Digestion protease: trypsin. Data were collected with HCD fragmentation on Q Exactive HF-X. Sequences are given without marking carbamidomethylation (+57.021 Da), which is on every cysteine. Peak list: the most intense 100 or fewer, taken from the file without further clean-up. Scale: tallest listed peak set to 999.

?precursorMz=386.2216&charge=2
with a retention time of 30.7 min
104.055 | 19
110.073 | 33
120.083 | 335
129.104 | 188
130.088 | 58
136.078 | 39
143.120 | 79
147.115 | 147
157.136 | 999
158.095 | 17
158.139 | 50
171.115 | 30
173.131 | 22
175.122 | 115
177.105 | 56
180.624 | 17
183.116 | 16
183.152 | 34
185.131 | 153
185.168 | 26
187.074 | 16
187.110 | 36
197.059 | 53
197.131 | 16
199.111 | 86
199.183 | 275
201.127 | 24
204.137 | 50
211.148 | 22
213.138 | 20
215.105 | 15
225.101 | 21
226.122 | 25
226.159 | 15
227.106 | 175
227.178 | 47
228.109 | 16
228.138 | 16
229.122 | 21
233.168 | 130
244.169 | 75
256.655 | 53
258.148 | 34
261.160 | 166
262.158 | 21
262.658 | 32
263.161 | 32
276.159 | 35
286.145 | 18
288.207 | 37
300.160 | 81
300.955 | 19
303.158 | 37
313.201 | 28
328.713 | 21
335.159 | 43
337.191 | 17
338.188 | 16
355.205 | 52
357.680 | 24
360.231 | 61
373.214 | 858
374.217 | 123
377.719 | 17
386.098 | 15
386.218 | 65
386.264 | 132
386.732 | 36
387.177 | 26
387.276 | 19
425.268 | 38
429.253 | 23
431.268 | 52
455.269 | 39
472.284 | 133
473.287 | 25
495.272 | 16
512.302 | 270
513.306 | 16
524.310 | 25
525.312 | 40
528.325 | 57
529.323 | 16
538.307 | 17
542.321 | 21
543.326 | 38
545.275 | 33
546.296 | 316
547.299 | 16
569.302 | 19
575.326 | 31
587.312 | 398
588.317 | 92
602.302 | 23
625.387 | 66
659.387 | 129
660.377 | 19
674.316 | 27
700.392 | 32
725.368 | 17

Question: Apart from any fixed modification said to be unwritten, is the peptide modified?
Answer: The answer is no.

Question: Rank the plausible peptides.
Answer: AIDVPEK
Posterior probability: 99%
Other contenders: none close

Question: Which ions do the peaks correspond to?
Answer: 129.104 is y1-H2O+ | 130.088 is y1-NH3+ | 147.115 is y1+ | 157.136 is a2+ | 158.139 is a2+ isotope | 185.131 is b2+ | 187.110 is int DV-CO | 197.131 is int VP | 199.111 is int PE-CO | 201.127 is int ID-CO | 215.105 is int DV | 227.106 is int PE | 228.109 is int PE isotope | 229.122 is int ID | 258.148 is y2-H2O+ | 276.159 is y2+ | 300.160 is b3+ | 355.205 is y3-H2O+ | 373.214 is y3+ | 374.217 is y3+ isotope | 386.218 is p++ | 472.284 is y4+ | 473.287 is y4+ isotope | 569.302 is y5-H2O+ | 587.312 is y5+ | 588.317 is y5+ isotope | 700.392 is y6+

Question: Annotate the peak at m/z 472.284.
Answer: The ion at m/z 472.284 is y4+, corresponding to the last 4 residues (VPEK), charge 1+.

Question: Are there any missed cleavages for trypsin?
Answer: The peptide contains none.

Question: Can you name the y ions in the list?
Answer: y1, y2, y3, y4, y5 and y6.

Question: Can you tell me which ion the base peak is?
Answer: The ion a2+ gives the peak at m/z 157.136; it corresponds to the first 2 residues (AI), charge 1+, minus CO.